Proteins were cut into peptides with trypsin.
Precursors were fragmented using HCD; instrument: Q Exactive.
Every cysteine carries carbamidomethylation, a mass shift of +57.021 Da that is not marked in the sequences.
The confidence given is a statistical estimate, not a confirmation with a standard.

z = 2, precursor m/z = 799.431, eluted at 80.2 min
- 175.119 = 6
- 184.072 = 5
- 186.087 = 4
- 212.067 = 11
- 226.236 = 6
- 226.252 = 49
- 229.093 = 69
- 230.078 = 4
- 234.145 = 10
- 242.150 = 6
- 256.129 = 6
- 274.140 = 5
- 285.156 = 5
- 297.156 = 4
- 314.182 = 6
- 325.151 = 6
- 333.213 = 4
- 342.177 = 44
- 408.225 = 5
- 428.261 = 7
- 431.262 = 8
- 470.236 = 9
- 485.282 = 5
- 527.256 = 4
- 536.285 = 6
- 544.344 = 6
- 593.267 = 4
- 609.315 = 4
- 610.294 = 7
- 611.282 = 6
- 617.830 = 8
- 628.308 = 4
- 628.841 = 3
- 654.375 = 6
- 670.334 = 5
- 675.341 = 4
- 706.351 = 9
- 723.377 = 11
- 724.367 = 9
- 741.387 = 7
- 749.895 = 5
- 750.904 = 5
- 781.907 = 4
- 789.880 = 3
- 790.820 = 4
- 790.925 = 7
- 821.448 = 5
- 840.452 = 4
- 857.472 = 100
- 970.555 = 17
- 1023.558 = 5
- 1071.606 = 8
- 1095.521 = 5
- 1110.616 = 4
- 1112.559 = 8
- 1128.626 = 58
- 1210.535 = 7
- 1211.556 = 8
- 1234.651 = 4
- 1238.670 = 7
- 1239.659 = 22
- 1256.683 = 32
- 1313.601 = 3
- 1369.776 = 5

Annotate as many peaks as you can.
431.262 is y4, 544.344 is y5, 857.472 is y8, 970.555 is y9, 1071.606 is y10, 1128.626 is y11, 1256.683 is y12, 628.841 is y12^2, 1369.776 is y13, 229.093 is b2, 342.177 is b3, 470.236 is b4, 527.256 is b5, 628.308 is b6, 741.387 is b7, 840.452 is y8-NH3, 1110.616 is y11-H2O, 1238.670 is y12-H2O, 1239.659 is y12-NH3, 212.067 is b2-NH3, 325.151 is b3-NH3, 610.294 is b6-H2O, 611.282 is b6-NH3, 723.377 is b7-H2O, 724.367 is b7-NH3, 314.182 is a3, 790.925 is p-NH3^2, 186.087 is internal QG, 242.150 is internal IQ, 285.156 is internal LGN

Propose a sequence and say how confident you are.
NNIQGTIPSELGNLK - 99%

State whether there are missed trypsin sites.
No, none.